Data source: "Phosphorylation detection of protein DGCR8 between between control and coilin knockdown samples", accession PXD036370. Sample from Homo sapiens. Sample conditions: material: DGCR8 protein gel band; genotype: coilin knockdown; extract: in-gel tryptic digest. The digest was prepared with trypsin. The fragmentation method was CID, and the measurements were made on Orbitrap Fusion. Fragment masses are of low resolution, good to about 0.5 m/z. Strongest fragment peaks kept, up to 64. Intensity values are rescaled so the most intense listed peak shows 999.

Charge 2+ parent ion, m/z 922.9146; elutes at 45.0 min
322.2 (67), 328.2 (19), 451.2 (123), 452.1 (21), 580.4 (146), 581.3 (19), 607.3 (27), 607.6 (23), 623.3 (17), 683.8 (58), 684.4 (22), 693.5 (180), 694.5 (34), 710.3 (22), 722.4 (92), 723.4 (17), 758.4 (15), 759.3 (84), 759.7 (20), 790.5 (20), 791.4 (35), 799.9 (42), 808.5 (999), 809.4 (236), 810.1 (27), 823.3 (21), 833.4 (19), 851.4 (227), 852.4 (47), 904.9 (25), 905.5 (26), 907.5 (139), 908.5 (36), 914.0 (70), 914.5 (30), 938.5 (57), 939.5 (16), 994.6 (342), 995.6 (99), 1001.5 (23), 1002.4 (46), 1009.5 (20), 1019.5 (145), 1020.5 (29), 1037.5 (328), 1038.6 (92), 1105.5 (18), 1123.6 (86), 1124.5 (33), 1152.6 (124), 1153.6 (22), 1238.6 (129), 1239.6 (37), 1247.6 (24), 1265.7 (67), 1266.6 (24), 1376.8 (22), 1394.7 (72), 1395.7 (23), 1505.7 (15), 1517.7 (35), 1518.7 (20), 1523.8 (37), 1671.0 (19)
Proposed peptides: {"VEVC[+47.9847]KDESVDLEEFR": "weak"}
Measured neutral mass: 1843.815 Da
Peak labels:
y2 322.2
b3 328.2
y3 or a4 451.2
y4 580.4
y4 isotope 581.3
b5 607.3
y11^2 683.8
y5 693.5
b6 722.4
b6 isotope 723.4
y12^2 759.3
y6-18 790.5
y6-17 791.4
y13-18^2 799.9
y6 808.5
y6 isotope 809.4
b7-18 833.4
b7 851.4
b7 isotope 852.4
y7 907.5
y7 isotope 908.5
parent-18^2 914.0
b8 938.5
b8 isotope 939.5
y8 994.6
y8 isotope 995.6
b9-18 1019.5
b9 1037.5
b9 isotope 1038.6
y9 1123.6
y9 isotope 1124.5
b10 1152.6
b10 isotope 1153.6
y10 1238.6
y10 isotope 1239.6
b11-18 1247.6
b11 1265.7
b11 isotope 1266.6
b12-18 1376.8
b12 1394.7
b12 isotope 1395.7
b13-18 1505.7
y12 1517.7
y12 isotope 1518.7
b13 1523.8